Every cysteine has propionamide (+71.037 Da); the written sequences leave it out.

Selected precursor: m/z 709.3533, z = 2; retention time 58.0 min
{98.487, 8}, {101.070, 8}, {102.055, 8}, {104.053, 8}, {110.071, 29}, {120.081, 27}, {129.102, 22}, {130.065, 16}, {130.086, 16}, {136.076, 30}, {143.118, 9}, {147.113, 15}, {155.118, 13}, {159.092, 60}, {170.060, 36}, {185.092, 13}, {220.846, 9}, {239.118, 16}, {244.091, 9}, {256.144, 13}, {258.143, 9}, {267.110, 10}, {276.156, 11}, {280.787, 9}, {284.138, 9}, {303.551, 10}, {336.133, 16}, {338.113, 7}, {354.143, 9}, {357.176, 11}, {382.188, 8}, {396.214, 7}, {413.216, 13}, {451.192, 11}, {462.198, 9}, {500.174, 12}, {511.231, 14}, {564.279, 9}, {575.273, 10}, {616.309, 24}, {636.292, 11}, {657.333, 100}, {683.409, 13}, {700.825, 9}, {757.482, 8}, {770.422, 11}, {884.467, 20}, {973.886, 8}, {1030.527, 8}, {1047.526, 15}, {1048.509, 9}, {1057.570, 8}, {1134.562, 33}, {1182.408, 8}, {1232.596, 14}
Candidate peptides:
* WPSYNIPFHEK	90%
Modified residues: none | Molecular formula: C69H92N16O17 | Mass error: +6.6 ppm | Cleavages seen: 9 of 10 | Protein match: Phospholipase B-like 1 (PLBD1, Q9GL30) | Residues: 395-405 | Specificity: one end was not made by the enzyme | Residues the ladder does not order: P7-F8
Assigned peaks:
- 102.055: E immonium
- 110.071: H immonium
- 120.081: F immonium
- 129.102: y1-H2O
- 130.086: y1-NH3
- 136.076: Y immonium
- 147.113: y1
- 159.092: W immonium
- 185.092: int(PS)
- 256.144: a2
- 258.143: y2-H2O
- 267.110: int(HE)
- 276.156: y2
- 284.138: b2
- 382.188: int(PFH)
- 413.216: y3
- 462.198: int(PSYN)
- 511.231: int(PFHE)
- 616.309: y10^2
- 636.292: b10^2
- 657.333: y5
- 700.825: prec-NH3^2
- 770.422: y6
- 884.467: y7
- 1047.526: y8
- 1134.562: y9

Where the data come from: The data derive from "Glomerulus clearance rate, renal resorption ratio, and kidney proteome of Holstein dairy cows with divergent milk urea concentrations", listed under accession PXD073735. The sample material stems from Bos taurus. Sample conditions: strain: German Holstein; material: kidney cortex and medulla; medium: total mixed ration, 15% crude protein. The proteins were cleaved with trypsin. Instrument used: Q Exactive HF.